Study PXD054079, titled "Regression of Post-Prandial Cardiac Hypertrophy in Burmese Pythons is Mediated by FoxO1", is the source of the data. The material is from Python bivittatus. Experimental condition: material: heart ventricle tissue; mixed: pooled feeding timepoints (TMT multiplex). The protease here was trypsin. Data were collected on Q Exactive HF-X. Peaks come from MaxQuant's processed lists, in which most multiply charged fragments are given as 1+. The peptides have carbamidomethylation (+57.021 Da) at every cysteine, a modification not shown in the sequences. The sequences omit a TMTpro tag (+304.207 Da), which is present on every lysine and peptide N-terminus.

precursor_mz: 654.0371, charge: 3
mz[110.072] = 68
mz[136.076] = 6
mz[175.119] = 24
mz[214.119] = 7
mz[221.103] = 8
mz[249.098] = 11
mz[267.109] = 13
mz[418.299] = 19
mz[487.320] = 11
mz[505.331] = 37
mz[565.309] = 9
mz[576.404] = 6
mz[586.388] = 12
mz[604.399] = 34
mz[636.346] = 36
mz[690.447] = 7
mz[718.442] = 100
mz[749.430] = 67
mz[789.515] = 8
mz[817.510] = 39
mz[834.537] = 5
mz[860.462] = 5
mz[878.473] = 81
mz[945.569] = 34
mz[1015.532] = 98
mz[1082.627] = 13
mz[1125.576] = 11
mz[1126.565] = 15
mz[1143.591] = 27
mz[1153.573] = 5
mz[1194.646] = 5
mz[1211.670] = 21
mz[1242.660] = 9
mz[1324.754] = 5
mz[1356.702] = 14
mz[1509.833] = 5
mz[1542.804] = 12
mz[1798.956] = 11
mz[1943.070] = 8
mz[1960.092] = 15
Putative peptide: LSVNVQHEIANYLR
Assignment confidence: confident, 99%
Modified residues: only the fixed ones | Molecular formula: C81[13C]7H143N23[15N]2O25 | Calculated mass: 1959.0862 Da | Intensity explained: 96% | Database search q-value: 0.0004 | Protein: Apolipoprotein A-I (APOA1, A0A9F3QWE1) | Protein positions: 128-141
Peak identities: 175.119 y1; 565.309 y4; 636.346 y5; 749.430 y6; 878.473 y7; 1015.532 y8; 1143.591 y9; 1242.660 y10; 1356.702 y11; 1542.804 y13; 418.299 b1; 505.331 b2; 604.399 b3; 718.442 b4; 817.510 b5; 945.569 b6; 1082.627 b7; 1211.670 b8; 1324.754 b9; 1509.833 b11; 860.462 y7-H2O; 1125.576 y9-H2O; 1126.565 y9-NH3; 487.320 b2-H2O; 586.388 b3-H2O; 1194.646 b8-NH3; 576.404 a3; 690.447 a4; 789.515 a5; 1960.092 precursor; 214.119 int(VN); 249.098 int(HE-H2O); 267.109 int(HE); 110.072 immonium H; 136.076 immonium Y